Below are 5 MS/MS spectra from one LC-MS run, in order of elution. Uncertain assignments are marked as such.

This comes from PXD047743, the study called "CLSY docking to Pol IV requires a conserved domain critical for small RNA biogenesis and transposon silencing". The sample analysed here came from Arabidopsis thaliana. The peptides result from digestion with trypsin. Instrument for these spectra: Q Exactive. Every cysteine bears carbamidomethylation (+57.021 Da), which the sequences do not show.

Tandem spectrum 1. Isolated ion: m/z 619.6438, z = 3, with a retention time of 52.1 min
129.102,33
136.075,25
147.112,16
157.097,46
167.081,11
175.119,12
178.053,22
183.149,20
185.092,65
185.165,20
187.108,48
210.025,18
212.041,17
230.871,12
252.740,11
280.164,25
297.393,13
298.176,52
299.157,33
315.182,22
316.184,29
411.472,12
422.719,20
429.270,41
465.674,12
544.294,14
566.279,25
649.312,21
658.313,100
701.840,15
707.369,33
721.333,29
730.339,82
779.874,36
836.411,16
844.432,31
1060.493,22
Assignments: 175.119: y1 +R | 707.369: y7 | 844.432: y8 +H | 422.719: y8++ | 1060.493: y10 +SE | 566.279: y11++ +A | 658.313: y13++ +PS | 701.840: y14++ +S | 730.339: y15++ +G | 779.874: y16++ +V | 836.411: y17++ +L | 185.092: b2 +SP | 298.176: b3 +L | 315.182: y3-H2O | 649.312: y13-H2O++ | 721.333: y15-H2O++ | 167.081: b2-H2O | 280.164: b3-H2O | 157.097: a2 | 187.108: internal-SV
Proposed sequence: SPLVGSPSASEHSTSVGTR as its M+1 isotope
Assignment confidence: high, 99%
Modified residues: none
Elemental formula: C76H126N24O30
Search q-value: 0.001
Source protein: Presenilin-like protein At1g08700 (At1g08700, O64668)
Protein's organism: Arabidopsis thaliana
Measured neutral mass: 1855.910 Da (M+1 peak)

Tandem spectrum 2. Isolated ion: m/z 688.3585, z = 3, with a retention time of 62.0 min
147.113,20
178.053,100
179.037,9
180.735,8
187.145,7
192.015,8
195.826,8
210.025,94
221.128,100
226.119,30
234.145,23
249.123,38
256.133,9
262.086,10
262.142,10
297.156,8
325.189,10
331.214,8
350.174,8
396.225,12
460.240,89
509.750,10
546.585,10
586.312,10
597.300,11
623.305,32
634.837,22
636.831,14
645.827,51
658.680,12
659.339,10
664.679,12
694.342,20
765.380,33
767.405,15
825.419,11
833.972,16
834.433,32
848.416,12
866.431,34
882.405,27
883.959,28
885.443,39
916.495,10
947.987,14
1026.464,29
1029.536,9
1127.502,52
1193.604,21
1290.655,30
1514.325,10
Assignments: 147.113: y1 +K | 262.142: y2 +D | 1193.604: y10 | 597.300: y10++ | 1290.655: y11 +P | 645.827: y11++ | 834.433: y14++ +YTI | 883.959: y15++ +V | 947.987: y16++ +Q | 664.679: y17+++ +P | 297.156: b3 +APQ | 396.225: b4 +V | 636.831: y11-H2O++ | 825.419: y14-H2O++ | 325.189: internal-PQV
Proposed sequence: APQVYTIPPPKEQMAKDK with a sodium ion in place of a proton (+21.982 Da); the site is not settled
Assignment confidence: low, 40%
Competing matches: something else, low, 60%
Measured neutral mass: 2062.054 Da

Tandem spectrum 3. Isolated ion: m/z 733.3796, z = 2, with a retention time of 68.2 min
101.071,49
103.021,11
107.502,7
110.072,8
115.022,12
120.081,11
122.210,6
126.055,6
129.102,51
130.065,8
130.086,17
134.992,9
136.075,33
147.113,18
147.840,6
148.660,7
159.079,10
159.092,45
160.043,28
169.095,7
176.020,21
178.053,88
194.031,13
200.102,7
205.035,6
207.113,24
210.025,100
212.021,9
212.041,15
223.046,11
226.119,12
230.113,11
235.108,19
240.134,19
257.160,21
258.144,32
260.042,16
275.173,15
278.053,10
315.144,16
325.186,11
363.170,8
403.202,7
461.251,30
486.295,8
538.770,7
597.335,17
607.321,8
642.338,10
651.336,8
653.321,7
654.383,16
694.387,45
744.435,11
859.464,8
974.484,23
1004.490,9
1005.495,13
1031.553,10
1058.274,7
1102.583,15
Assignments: 147.113: y1 +K | 275.173: y2 +Q | 461.251: y3 +W | 744.435: y6 +IAV | 859.464: y7 +D | 974.484: y8 +D | 1102.583: y9 +K | 651.336: y11++ +AQ | 235.108: b2 +YA | 363.170: b3 +Q | 1004.490: b9 | 129.102: y1-H2O | 130.086: y1-NH3 | 257.160: y2-H2O | 258.144: y2-NH3 | 607.321: y10-NH3++ | 642.338: y11-H2O++ | 207.113: a2 | 101.071: immonium Q | 136.075: immonium Y | 159.092: immonium W | 1005.495: b9 iso1
Proposed sequence: YAQKDDIAVWQK as its M+1 isotope
Assignment confidence: high, 99%
Modified residues: none
Elemental formula: C67H101N17O20
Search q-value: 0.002
Measured neutral mass: 1464.745 Da (M+1 peak)

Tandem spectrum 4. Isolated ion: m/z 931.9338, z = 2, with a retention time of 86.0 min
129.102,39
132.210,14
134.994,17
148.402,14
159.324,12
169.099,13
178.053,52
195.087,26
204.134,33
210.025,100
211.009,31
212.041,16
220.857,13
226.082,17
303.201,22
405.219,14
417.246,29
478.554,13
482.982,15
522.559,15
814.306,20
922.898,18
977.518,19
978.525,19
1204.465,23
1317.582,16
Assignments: 204.134: y2 +GK | 303.201: y3 +V | 417.246: y4 +N | 977.518: y9 | 195.087: b2 +HG | 814.306: b8 | 1204.465: b12 | 129.102: y1-H2O | 978.525: y9 iso1
Proposed sequence: HGENGSTMAGFDIQNVGK as its M+1 isotope
Assignment confidence: fairly high, 90%
Modified residues: none
Elemental formula: C77H120N24O28S
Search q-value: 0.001
Measured neutral mass: 1861.853 Da (M+1 peak)

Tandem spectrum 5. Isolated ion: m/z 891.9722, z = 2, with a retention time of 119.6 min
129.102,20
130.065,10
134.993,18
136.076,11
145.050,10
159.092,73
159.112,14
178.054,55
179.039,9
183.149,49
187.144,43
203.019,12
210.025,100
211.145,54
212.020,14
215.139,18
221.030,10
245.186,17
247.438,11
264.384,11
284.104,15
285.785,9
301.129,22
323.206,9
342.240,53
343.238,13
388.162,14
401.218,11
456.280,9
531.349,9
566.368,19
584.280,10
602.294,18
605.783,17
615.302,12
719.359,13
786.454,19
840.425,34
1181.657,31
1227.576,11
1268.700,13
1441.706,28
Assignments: 245.186: y2 +LI | 342.240: y3 +P | 456.280: y4 +N | 1181.657: y11 | 215.139: b2 +TI | 401.218: b3 +W | 602.294: b5 +NS | 1441.706: b13 | 584.280: b5-H2O | 187.144: a2 | 388.162: internal-WNS | 159.092: immonium W
Proposed sequence: TIWNSPQTKN(deam)GVNPLI
Assignment confidence: medium, 80%
Competing matches: TIWNSPQ(deam)TKNGVNPLI, very low, 5%; something else, very low, 15%
Positional isomers that this scan does not fully resolve.
Source protein: NAD(P)H-quinone oxidoreductase subunit I, chloroplastic (ndhI, P56755)
Protein's organism: Arabidopsis thaliana
Measured neutral mass: 1781.930 Da